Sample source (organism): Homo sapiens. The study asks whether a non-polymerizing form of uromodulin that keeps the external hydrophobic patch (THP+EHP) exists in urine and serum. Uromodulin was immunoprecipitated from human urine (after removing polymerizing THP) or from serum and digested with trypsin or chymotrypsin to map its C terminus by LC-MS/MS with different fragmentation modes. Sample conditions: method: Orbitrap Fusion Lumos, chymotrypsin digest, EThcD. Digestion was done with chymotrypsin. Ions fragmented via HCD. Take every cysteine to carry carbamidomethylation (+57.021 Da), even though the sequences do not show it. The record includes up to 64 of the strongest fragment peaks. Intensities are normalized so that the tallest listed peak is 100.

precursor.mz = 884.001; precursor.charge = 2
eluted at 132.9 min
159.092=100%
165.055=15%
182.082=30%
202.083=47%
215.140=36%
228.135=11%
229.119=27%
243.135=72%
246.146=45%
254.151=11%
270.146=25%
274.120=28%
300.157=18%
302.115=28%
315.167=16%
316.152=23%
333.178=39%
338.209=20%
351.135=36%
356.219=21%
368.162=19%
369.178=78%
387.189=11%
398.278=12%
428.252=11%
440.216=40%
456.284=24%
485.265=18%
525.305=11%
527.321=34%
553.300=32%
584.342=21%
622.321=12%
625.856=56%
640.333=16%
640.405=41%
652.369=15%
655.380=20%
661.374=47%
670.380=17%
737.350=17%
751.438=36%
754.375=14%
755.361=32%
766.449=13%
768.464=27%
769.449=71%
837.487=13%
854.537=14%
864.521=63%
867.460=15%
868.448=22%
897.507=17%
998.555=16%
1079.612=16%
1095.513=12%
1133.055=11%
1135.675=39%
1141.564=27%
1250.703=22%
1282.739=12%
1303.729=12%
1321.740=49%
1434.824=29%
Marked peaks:
y2+ +NI: 246.146
y3+ +S: 333.178
y10+: 998.555
y13+ +GKV: 1282.739
b2+ +EL: 243.135
b3+ +L: 356.219
b4+ +E: 485.265
b6+ +GK: 670.380
b7+ +V: 769.449
b11+: 1135.675
b12+ +D: 1250.703
b12++: 625.856
b13+ +A: 1321.740
b13++: 661.374
b14+ +L: 1434.824
y2-H2O+: 228.135
y2-NH3+: 229.119
y3-H2O+: 315.167
y3-NH3+: 316.152
y4-H2O+: 428.252
y9-H2O+: 867.460
y9-NH3+: 868.448
y11-H2O+: 1079.612
b3-H2O+: 338.209
b6-H2O+: 652.369
b7-H2O+: 751.438
b8-H2O+: 864.521
b13-H2O+: 1303.729
a2+: 215.140
int SN: 202.083
int PGV: 254.151
int LEG: 300.157
int PGVD: 369.178
int DALS: 387.189
int GKVL: 398.278
int PGVDA: 440.216
int PGVDAL: 553.300
Putative IDs:
- ELLEGKVLPGVDALSNI - confident, 99%
PTMs: none
Theoretical neutral mass: 1765.9826 Da
Share of listed intensity explained: 63%
Bond coverage: 10 of 16
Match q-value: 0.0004
From protein: Phosphoglycerate kinase 1 (PGK1, P00558)
Protein positions: 401-417
Taxon: Homo sapiens
Residues whose order the peaks leave open: E1-L2, G5-K6, L8-V11, N16-I17